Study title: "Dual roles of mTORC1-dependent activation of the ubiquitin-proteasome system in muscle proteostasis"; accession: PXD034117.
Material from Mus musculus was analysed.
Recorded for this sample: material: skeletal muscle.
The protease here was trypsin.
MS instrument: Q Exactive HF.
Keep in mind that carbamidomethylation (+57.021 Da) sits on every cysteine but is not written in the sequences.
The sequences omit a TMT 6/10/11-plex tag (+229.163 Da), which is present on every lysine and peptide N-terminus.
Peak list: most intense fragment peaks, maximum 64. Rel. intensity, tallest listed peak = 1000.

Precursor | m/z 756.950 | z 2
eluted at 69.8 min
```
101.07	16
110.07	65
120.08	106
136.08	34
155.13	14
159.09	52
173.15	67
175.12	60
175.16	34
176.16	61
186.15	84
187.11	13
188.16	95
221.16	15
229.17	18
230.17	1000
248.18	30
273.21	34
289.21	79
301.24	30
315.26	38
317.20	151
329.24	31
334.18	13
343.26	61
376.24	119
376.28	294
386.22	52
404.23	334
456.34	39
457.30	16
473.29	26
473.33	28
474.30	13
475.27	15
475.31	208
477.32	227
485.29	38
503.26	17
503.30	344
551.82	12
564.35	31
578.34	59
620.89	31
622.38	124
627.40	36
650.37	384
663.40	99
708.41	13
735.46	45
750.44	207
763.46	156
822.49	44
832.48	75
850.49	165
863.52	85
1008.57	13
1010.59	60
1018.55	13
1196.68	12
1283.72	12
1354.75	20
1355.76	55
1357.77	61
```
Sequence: SSVFLSWTK
Estimated confidence: 99%
Alternatives: none
Modified residues: only the fixed ones
Theoretical neutral mass: 1511.8754 Da
Share of listed intensity explained: 78%
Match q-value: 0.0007
Residues the ladder does not order: none
Explained peaks:
```
101.07	16 <?>
110.07	65 <?>
120.08	106 <immonium F>
136.08	34 <?>
155.13	14 <?>
159.09	52 <immonium W>
173.15	67 <?>
175.12	60 <?>
175.16	34 <?>
176.16	61 <?>
186.15	84 <?>
187.11	13 <internal SV>
188.16	95 <?>
221.16	15 <?>
229.17	18 <?>
230.17	1000 <whole tag>
248.18	30 <?>
273.21	34 <?>
289.21	79 <a1>
301.24	30 <?>
315.26	38 <?>
317.20	151 <b1>
329.24	31 <?>
334.18	13 <internal SVF>
343.26	61 <?>
376.24	119 <a2>
376.28	294 <y1>
386.22	52 <b2-H2O>
404.23	334 <b2>
456.34	39 <?>
457.30	16 <?>
473.29	26 <?>
473.33	28 <?>
474.30	13 <?>
475.27	15 <?>
475.31	208 <a3>
477.32	227 <y2>
485.29	38 <b3-H2O>
503.26	17 <?>
503.30	344 <b3>
551.82	12 <?>
564.35	31 <?>
578.34	59 <?>
620.89	31 <?>
622.38	124 <a4>
627.40	36 <?>
650.37	384 <b4>
663.40	99 <y3>
708.41	13 <?>
735.46	45 <a5>
750.44	207 <y4>
763.46	156 <b5>
822.49	44 <a6>
832.48	75 <b6-H2O>
850.49	165 <b6>
863.52	85 <y5>
1008.57	13 <?>
1010.59	60 <y6>
1018.55	13 <b7-H2O>
1196.68	12 <y8>
1283.72	12 <?>
1354.75	20 <?>
1355.76	55 <?>
1357.77	61 <?>
```